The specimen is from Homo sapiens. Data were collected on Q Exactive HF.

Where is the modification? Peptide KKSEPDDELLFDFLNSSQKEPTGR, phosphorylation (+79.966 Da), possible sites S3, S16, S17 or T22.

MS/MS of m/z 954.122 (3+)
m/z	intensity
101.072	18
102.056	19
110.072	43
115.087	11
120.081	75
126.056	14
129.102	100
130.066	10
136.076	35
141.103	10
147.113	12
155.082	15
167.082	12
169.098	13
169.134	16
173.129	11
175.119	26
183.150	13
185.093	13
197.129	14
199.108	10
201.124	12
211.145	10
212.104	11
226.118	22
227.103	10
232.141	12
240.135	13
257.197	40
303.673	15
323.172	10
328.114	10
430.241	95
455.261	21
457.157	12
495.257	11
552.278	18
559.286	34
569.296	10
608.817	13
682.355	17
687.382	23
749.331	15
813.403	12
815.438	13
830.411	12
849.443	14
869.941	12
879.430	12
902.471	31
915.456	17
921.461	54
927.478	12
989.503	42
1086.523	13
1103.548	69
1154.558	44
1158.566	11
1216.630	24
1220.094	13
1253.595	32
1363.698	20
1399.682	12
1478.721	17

Answer: S3 (KKS[Phospho]EPDDELLFDFLNSSQKEPTGR). With the modification on S3 there is a fit to y9 at 989.503, y10 at 1103.548 and y20 2+ at 1154.558; with it on S16 there is not. The observation of y9 at 989.503, y10 at 1103.548 and y20 2+ at 1154.558 is consistent with S3 and inconsistent with S17. The evidence from y4 at 430.241, y10 at 1103.548 and y20 2+ at 1154.558 fits S3 and not T22.

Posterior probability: 0.99
Identified fragments: 175.119 y1 | 232.141 y2 | 430.241 y4 | 559.286 y5 | 687.382 y6 | 815.438 y7 | 902.471 y8 | 989.503 y9 | 495.257 y9 2+ | 1103.548 y10 | 552.278 y10 2+ | 1216.630 y11 | 608.817 y11 2+ | 1363.698 y12 | 682.355 y12 2+ | 1478.721 y13 | 813.403 y14 2+ | 869.941 y15 2+ | 1154.558 y20 2+ | 257.197 b2 | 129.102 b2 2+ | 749.331 b12 2+ | 1086.523 y10-NH3 | 1253.595 y22-H3PO4 2+ | 455.261 b4-H3PO4 | 569.296 b10-H3PO4 2+ | 1399.682 b12-H3PO4 | 830.411 b14-H3PO4 2+ | 921.461 prec-H3PO4 3+ | 199.108 PT internal | 227.103 EP internal | 328.114 PDD internal | 457.157 EPDD internal | 101.072 imm Q | 102.056 imm E | 120.081 imm F